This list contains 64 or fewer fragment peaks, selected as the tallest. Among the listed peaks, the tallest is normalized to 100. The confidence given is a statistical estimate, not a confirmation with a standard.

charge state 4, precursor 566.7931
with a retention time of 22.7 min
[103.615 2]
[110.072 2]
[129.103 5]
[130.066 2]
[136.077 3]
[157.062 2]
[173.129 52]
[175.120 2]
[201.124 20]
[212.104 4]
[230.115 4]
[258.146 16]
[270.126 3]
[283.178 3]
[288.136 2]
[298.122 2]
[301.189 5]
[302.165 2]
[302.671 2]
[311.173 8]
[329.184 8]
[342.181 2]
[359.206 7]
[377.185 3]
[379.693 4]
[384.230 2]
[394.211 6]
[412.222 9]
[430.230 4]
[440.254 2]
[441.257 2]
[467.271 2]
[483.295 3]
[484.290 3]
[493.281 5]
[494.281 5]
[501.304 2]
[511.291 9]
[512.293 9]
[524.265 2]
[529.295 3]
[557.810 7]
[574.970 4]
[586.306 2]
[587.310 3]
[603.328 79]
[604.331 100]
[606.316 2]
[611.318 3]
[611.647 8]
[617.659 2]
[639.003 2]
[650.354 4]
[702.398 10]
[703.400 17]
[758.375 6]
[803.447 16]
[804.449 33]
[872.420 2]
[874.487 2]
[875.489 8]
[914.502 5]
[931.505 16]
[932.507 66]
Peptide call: EWVQGDHLTVVKNPHYWR (0.90)
Mass error: +6.5 ppm
Bond coverage: 5 of 17
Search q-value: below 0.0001
Protein: Glutathione-binding protein GsiB (DEACI_1382, A0A8S0WN53)
Location: 205-222
Taxon: Acididesulfobacillus acetoxydans
Residues the ladder does not order: E1-L8, T9-K12, P14-H15, Y16-W17
Fragment matches: y1 at 175.120; y3 at 524.265; y5 at 758.375; y5²⁺ at 379.693; y6 at 872.420; y10²⁺ at 650.354; b2-H2O at 298.122; a2 at 288.136; imm. H at 110.072; imm. Y at 136.077
Another precursor seems to contribute: SLGATVPFPSR, 2+, precursor 566.31. Ions: b2 at 201.124; b3 at 258.146; b4 at 329.184; y3 at 359.206; b5 at 430.230; y5 at 603.328; y6 at 702.398; y7 at 803.447; y8 at 874.487; y9 at 931.505

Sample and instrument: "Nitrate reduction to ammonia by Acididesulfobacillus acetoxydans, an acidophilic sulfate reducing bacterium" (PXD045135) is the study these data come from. The sample under study is from Acididesulfobacillus acetoxydans. Recorded for this sample: strain: DSM 29876; material: cells; medium: anoxic basal medium with glycerol and yeast extract; time: mid-exponential phase; treatment: sulfate as electron acceptor (20 mM sulfate). Digestion of the proteins employed trypsin. Tandem mass spectra were obtained on Orbitrap Exploris 480 by means of HCD fragmentation.